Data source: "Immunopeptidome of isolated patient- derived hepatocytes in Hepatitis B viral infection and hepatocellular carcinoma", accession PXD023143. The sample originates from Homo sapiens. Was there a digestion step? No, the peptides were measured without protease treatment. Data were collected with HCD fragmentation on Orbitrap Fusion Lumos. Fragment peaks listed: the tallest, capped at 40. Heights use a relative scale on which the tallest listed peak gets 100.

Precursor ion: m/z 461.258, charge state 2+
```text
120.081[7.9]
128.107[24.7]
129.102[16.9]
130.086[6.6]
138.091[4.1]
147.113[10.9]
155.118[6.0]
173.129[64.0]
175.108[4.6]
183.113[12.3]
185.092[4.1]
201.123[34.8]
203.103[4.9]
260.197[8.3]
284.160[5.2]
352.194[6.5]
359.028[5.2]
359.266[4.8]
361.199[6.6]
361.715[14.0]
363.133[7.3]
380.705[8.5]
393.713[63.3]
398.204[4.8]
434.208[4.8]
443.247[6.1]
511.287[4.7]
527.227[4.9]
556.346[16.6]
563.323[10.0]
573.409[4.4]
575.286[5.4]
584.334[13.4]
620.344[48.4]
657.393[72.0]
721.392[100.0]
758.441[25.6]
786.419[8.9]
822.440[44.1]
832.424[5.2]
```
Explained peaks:
- y1, 147.113
- y2, 260.197
- y3, 359.266
- y5, 563.323
- y6, 620.344
- y7, 721.392
- y7++, 361.199
- y8, 822.440
- b2, 201.123
- y1-H2O, 129.102
- y1-NH3, 130.086
- y6-CH4SO, 556.346
- y7-CH4SO, 657.393
- y7-H2O++, 352.194
- y8-CH4SO, 758.441
- b2-H2O, 183.113
- b3-H2O, 284.160
- b5-H2O, 398.204
- a2, 173.129
- internal TT-CO, 175.108
- internal TT-H2O, 185.092
- internal TT, 203.103
- internal TGGM(ox), 363.133
Top candidate: VTTGGM(ox)VLK
ID confidence: secure
Modifications: oxidation on M6
Molecular formula: C39H72N10O13S
Bond coverage: 7 of 8
Organism: Homo sapiens
Observed mass: 920.501 Da
Order not shown by the fragments: G5-M6